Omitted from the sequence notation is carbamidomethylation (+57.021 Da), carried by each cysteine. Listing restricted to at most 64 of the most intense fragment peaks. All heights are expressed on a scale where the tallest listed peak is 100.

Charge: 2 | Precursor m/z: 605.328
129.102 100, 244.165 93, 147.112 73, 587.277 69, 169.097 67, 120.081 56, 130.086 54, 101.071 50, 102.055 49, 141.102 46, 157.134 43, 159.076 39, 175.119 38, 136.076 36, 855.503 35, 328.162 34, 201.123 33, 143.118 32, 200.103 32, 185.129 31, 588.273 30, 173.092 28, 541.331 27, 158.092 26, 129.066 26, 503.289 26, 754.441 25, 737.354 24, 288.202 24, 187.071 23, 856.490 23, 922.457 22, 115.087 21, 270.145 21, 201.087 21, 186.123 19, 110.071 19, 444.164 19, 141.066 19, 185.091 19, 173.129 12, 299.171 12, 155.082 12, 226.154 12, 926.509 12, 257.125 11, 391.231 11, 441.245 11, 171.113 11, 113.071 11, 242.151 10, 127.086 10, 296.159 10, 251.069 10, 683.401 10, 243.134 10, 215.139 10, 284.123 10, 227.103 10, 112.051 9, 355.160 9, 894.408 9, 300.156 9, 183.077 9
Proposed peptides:
  GEPATAAAPLSPK 0.99
Calculated mass: 1208.6401 Da | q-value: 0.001 | Protein match: Band 7 domain-containing protein (D9Q98_003945, A0A9D4TR16)
Assignments: 147.112: y1+ | 244.165: y2+ | 541.331: y5+ | 683.401: y7+ | 754.441: y8+ | 855.503: y9+ | 187.071: b2+ | 284.123: b3+ | 355.160: b4+ | 129.102: y1-H2O+ | 130.086: y1-NH3+ | 226.154: y2-H2O+ | 503.289: y11-H2O++ | 159.076: a2+ | 270.145: internal PAT | 102.055: imm. E

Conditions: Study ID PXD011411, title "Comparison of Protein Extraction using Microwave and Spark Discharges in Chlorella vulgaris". The sample is from Chlorella vulgaris. Sample conditions: material: whole cells; treatment: spark discharge; extract: pellet; time: directly processed. Proteolytic enzyme: trypsin. The fragmentation method was HCD, and the measurements were made on Q Exactive.